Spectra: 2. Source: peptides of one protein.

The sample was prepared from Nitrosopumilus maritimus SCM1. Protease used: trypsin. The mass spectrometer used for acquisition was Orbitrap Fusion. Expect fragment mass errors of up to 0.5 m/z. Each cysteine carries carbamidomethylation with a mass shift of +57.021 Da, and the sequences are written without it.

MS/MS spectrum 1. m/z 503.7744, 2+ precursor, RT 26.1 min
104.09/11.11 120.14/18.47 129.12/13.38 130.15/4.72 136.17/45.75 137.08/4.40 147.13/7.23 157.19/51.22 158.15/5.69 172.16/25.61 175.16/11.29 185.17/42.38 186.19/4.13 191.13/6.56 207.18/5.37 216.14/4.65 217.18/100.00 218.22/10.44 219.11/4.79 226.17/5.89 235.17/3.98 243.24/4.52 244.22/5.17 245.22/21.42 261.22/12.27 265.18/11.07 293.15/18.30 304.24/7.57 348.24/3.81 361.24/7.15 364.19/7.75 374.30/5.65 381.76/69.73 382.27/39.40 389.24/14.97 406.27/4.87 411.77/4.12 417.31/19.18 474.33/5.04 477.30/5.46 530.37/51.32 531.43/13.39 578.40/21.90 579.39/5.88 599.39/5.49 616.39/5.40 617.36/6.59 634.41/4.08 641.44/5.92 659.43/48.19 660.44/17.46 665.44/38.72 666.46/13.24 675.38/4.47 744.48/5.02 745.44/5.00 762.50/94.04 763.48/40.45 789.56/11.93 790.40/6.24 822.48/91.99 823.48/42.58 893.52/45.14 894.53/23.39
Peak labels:
y1: 147.13
y2: 261.22
y3: 374.30
y5: 578.40
y6: 665.44
y7: 762.50
y7^2: 381.76
b2: 245.22
y1-18: 129.12
y2-18: 243.24
y2-17: 244.22
y7-18: 744.48
a2: 217.18
imm. F: 120.14
y5 13C: 579.39
y6 13C: 666.46
y7 13C: 763.48
Peptide: MLPSGFLNK (confident)

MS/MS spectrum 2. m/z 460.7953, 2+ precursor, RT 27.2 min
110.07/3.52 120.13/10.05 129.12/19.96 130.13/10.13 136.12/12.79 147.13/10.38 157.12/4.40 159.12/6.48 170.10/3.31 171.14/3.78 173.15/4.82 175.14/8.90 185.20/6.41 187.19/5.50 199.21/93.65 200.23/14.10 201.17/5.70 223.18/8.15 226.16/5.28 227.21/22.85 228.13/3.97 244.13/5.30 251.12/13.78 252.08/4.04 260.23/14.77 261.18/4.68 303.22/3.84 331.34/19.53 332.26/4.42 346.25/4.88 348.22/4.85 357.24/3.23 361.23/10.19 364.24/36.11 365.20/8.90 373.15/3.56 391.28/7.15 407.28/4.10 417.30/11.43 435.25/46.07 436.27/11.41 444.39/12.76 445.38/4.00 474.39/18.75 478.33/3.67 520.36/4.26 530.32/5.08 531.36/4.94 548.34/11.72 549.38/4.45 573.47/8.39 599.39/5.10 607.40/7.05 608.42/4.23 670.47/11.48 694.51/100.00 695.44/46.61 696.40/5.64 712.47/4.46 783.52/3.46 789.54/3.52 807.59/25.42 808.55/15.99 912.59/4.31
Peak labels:
y1: 147.13
y2: 260.23
y3: 331.34
y4: 444.39
y5: 607.40
y6: 694.51
y7: 807.59
b2: 227.21
y1-18: 129.12
y7-18: 789.54
a2: 199.21
imm. Y: 136.12
y4 13C: 445.38
y6 13C: 695.44
y7 13C: 808.55
Peptide: IISYLAIK (confident)

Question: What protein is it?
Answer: Adenylosuccinate synthetase (purA, A9A3Q4).

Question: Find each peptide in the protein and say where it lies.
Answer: IISYLAIK (19-26), MLPSGFLNK (56-64).

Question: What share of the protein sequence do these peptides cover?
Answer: Residue count: 17 covered of 333 total (5%).